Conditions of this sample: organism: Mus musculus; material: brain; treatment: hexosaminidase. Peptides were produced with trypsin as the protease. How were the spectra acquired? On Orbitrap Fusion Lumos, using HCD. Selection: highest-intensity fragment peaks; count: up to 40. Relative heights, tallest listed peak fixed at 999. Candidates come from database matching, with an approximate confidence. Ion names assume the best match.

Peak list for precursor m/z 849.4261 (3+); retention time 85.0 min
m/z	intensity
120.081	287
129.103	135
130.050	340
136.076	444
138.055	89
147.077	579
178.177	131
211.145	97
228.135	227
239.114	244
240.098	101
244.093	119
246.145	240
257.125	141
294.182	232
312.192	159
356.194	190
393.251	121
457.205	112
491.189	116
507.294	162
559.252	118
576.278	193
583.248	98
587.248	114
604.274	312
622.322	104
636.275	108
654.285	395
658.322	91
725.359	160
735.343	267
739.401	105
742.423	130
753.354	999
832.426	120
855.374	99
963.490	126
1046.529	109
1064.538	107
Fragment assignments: 147.077 (y_1 +Q); 246.145 (y_2 +V); 239.114 (b_2 +TH); 583.248 (b_5 +TQD); 654.285 (b_6 +A); 753.354 (b_7 +V); 963.490 (b_9 +PL); 1064.538 (b_10 +T); 130.050 (y_1-NH3); 228.135 (y_2-H2O); 356.194 (y_3-H2O); 636.275 (b_6-H2O); 735.343 (b_7-H2O); 1046.529 (b_10-H2O); 725.359 (a_7); 211.145 (int PL); 244.093 (int QD); 257.125 (int QQ); 294.182 (int PLT-H2O); 312.192 (int PLT); 120.081 (immonium F); 136.076 (immonium Y)
Best hit: THTQDAVPLTLGQEFSGYVQQVQ - 0.90
Modified residues: none | Elemental formula: C112H172N30O38 | Precursor error: +4.5 ppm | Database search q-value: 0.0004 | Measured neutral mass: 2545.256 Da | Order not fixed by the main ion series: T1-H2, T3-D5, P8-L9, L11-Q21